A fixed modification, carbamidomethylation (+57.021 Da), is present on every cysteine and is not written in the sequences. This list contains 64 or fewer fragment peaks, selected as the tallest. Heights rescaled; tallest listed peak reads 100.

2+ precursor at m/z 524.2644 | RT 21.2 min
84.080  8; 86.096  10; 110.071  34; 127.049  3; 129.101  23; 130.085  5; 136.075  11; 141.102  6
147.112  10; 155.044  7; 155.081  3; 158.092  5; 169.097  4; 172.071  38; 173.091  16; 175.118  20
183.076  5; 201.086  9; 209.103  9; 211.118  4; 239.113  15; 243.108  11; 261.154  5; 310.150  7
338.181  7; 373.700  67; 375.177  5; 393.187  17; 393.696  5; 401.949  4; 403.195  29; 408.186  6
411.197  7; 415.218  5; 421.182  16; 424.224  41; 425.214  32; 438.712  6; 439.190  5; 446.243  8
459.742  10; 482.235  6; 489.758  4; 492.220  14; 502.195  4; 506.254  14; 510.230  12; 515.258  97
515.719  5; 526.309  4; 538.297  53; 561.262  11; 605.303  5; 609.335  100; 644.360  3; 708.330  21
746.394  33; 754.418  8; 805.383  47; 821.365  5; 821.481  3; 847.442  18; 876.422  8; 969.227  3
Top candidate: EATHAISYR 0.99
Calculated monoisotopic mass: 1046.5145 Da | Error: -0.2 ppm | Explained intensity: 67% | Backbone bonds with an ion: 8 of 8 | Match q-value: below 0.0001 | Residues whose order the peaks leave open: none
Fragment ions: 86.096 (imm L/I) | 110.071 (imm H) | 136.075 (imm Y) | 158.092 (y1-NH3) | 173.091 (a2) | 175.118 (y1) | 183.076 (b2-H2O) | 201.086 (b2) | 209.103 (internal HA) | 211.118 (internal TH-CO) | 239.113 (internal TH) | 310.150 (internal ATH) | 338.181 (y2) | 373.700 (y6^2) | 408.186 (y3-NH3) | 411.197 (a4) | 415.218 (y7-H2O^2) | 421.182 (b4-H2O) | 424.224 (y7^2) | 425.214 (y3) | 439.190 (b4) | 459.742 (y8^2) | 482.235 (a5) | 492.220 (b5-H2O) | 510.230 (b5) | 515.258 (precursor-H2O^2) | 538.297 (y4) | 605.303 (b6-H2O) | 609.335 (y5) | 746.394 (y6) | 847.442 (y7)

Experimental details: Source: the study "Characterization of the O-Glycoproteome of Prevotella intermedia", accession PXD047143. In terms of species, the sample is from Prevotella intermedia ATCC 25611 = DSM 20706. Recorded for this sample: strain: ATCC 25611. Digestion was done with trypsin. The instrument used was Orbitrap Fusion Lumos.